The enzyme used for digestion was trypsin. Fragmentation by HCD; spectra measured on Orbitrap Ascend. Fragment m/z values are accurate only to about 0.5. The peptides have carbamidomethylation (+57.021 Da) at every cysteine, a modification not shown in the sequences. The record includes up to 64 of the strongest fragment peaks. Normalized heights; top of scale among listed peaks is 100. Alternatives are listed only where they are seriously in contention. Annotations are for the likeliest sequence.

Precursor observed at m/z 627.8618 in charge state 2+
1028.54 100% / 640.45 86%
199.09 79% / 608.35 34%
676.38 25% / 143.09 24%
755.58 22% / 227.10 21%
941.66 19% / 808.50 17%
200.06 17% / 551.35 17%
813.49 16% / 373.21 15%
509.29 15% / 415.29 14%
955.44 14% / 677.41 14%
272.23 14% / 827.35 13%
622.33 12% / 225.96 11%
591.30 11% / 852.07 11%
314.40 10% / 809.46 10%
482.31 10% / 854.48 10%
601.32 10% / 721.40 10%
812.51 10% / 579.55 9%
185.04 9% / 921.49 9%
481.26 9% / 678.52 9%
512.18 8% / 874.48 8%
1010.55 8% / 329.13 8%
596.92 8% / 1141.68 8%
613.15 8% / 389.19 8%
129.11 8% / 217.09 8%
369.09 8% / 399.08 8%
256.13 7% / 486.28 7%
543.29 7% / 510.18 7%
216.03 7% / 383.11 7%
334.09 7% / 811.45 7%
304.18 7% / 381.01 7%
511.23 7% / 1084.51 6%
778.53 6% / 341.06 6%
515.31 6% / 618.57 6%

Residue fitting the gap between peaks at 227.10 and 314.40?
gap=87.30; residue=serine (S); residue mass=87.03

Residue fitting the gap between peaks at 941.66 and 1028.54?
Spacing 86.88 -> serine (S), residue mass 87.03.

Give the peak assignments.
y3 +FLK[Label:13C(6)15N(2)] = 415.29; y4 +Q = 543.29; y5 +P = 640.45; y6 +D = 755.58; y7 +V = 854.48; y8 +S = 941.66; y9 +S = 1028.54; y10 +I = 1141.68; b2 +LI = 227.10; b3 +S = 314.40; y9-H2O = 1010.55; b4-H2O = 383.11; b5-H2O = 482.31; a2 = 199.09; a4 = 373.21; a8 = 812.51

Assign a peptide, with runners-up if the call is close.
1. LISSVDPQFLK[Label:13C(6)15N(2)] - confident